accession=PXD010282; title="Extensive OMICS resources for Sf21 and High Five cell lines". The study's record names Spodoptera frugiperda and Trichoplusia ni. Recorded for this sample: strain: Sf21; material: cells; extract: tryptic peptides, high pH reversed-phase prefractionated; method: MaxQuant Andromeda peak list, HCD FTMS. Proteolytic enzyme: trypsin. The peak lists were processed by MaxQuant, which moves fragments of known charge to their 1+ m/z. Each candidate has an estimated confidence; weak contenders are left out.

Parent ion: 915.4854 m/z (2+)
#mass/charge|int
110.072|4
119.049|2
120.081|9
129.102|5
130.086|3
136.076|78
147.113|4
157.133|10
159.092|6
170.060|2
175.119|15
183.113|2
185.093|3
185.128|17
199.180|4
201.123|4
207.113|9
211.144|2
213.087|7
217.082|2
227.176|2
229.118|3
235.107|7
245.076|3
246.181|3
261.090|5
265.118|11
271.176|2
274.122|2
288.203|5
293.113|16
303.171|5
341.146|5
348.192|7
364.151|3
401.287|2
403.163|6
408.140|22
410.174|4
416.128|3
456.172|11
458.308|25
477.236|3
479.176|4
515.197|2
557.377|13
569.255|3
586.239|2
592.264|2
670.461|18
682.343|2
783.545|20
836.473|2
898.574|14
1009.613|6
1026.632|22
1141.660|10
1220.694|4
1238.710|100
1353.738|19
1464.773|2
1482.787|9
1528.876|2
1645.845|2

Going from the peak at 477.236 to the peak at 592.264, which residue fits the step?
The step is 115.028; aspartate (D) has residue mass 115.027 and matches it.

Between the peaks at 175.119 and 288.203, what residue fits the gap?
Peak-to-peak difference 113.084; matches leucine or isoleucine (L/I), residue mass 113.084.

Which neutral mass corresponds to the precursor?
1828.956 Da; that is (m/z − 1.00728) times 2.

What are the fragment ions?
y1 +R	175.12
y2 +L	288.20
y3 +L	401.29
y4 +G	458.31
y5 +V	557.38
y6 +L	670.46
y7 +I	783.55
y8 +D	898.57
y9 +Q	1026.63
y10 +D	1141.66
y11 +P	1238.71
y12 +D	1353.74
y13 +E	1482.79
y14 +Y	1645.85
b2 +LA	185.13
b3 +Y	348.19
b4 +E	477.24
b5 +D	592.26
y2-NH3	271.18
y9-NH3	1009.61
y11-H2O	1220.69
y13-H2O	1464.77
a2	157.13
internal-DP-CO	185.09
internal-IL-CO	199.18
internal-DI-CO	201.12
internal-AY-CO	207.11
internal-DP	213.09
internal-ED-CO	217.08
internal-IL	227.18
internal-DI	229.12
internal-AY	235.11
internal-ED	245.08
internal-YE-CO	265.12
internal-YE	293.11
internal-PDQ	341.15
internal-AYE	364.15
internal-YED	408.14
internal-DPDQ	456.17
internal-AYED	479.18
internal-PDQDI	569.26
internal-PDQDIL	682.34
immonium Y	136.08

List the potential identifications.
LAYEDPDQDILVGLLR (confident, 99%)

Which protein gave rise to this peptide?
Elongator complex protein 3 (SFRICE_002832, A0A2H1VER6, Spodoptera frugiperda), residues 438 to 453; the same sequence is also encoded elsewhere (other genes: 2).

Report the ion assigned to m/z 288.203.
The ion y2 accounts for m/z 288.203: the last 2 residues (LR), charge 1+.

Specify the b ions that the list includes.
b2, b3, b4 and b5.